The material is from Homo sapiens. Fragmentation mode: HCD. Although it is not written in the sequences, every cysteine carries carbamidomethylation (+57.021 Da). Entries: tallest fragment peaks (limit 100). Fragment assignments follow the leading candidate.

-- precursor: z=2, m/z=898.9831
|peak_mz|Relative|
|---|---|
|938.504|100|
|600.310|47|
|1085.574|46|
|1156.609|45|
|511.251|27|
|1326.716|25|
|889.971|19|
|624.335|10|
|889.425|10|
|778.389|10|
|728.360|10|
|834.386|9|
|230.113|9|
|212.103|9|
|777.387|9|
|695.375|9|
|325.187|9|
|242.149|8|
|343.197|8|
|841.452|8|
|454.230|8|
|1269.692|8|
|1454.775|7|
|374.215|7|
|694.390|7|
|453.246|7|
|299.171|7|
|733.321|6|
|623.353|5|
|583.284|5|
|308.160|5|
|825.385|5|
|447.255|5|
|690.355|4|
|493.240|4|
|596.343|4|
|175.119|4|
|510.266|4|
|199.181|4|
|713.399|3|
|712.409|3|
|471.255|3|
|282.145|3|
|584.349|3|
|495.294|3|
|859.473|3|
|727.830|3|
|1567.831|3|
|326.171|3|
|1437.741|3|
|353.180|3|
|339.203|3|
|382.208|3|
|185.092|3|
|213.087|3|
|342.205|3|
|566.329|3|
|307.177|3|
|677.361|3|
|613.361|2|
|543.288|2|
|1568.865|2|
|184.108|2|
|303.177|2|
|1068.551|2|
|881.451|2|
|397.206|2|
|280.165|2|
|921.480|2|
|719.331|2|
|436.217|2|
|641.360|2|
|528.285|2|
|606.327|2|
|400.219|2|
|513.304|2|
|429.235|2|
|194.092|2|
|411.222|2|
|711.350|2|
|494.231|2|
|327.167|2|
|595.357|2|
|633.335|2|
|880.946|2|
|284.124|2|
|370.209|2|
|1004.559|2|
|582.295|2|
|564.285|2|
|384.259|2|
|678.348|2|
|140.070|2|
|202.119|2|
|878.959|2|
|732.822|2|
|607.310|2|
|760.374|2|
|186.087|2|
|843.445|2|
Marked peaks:
mz,ion
175.119,y1
303.177,y2
374.215,y3
600.310,y5
841.452,y7
938.504,y8
1085.574,y9
543.288,y9^2+
1156.609,y10
1269.692,y11
1326.716,y12
1454.775,y13
230.113,b2
343.197,b3
471.255,b4
641.360,b6
859.473,b8
582.295,y5-H2O
583.284,y5-NH3
921.480,y8-NH3
1068.551,y9-NH3
1437.741,y13-NH3
212.103,b2-H2O
213.087,b2-NH3
325.187,b3-H2O
326.171,b3-NH3
453.246,b4-H2O
454.230,b4-NH3
510.266,b5-H2O
511.251,b5-NH3
623.353,b6-H2O
624.335,b6-NH3
694.390,b7-H2O
695.375,b7-NH3
202.119,a2
186.087,QG internal
242.149,LQ internal
299.171,LQG internal
339.203,PLQ internal
370.209,QGLA internal
400.219,TLQG internal
Proposed sequence: QTLQGLAFPLQPEAQR [99%]
Molecular formula: C80H129N23O24
Precursor mass error: -3.6 ppm
Intensity explained: 69%
Protein: Twinfilin-2 (TWF2, Q6IBS0)
Species: Homo sapiens